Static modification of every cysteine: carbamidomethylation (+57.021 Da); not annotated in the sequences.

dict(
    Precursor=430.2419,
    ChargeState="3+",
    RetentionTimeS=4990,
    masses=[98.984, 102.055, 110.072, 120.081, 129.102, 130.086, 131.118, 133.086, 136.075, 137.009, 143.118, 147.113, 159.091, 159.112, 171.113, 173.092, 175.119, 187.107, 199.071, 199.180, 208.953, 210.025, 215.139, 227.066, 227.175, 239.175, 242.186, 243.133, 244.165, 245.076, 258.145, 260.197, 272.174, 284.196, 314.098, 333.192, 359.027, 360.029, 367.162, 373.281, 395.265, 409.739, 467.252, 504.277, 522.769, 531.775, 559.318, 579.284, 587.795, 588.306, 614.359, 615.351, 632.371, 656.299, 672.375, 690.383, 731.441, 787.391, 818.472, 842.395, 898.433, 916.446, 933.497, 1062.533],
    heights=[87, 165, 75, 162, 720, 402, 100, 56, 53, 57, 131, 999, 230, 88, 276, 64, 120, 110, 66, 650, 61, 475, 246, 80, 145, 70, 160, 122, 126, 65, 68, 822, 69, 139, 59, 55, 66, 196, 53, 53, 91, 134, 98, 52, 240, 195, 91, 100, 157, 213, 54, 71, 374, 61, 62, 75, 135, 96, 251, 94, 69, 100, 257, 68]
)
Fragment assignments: 147.113 is y1; 632.371 is y5; 731.441 is y6; 818.472 is y7; 409.739 is y7²⁺; 933.497 is y8; 467.252 is y8²⁺; 1062.533 is y9; 531.775 is y9²⁺; 227.175 is b2; 129.102 is y1-H2O; 130.086 is y1-NH3; 258.145 is y2-H2O; 614.359 is y5-H2O; 522.769 is y9-H2O²⁺; 199.180 is a2; 159.112 is internal-SV-CO; 187.107 is internal-SV; 215.139 is internal-LE-CO; 227.066 is internal-ED-H2O; 243.133 is internal-LE; 245.076 is internal-ED; 102.055 is imm(E)
First choice: LLEDSVSRLEK
Reliability: very strong
Other contenders: none close
Chemical formula: C55H97N15O20
Matched intensity: 52%
Neutral mass: 1287.704 Da
Stretches of unproven order: S7-E10

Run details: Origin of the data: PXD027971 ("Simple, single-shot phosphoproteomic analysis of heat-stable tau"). Organisms in this study: Macaca mulatta and Rattus norvegicus. Sample conditions: material: dorsolateral prefrontal cortex; time: 19.5 years of age; age group: aged, low tau phosphorylation; extract: heat-stable fraction, total lysate (unenriched). The proteins were cleaved with trypsin. These spectra were measured on Q Exactive.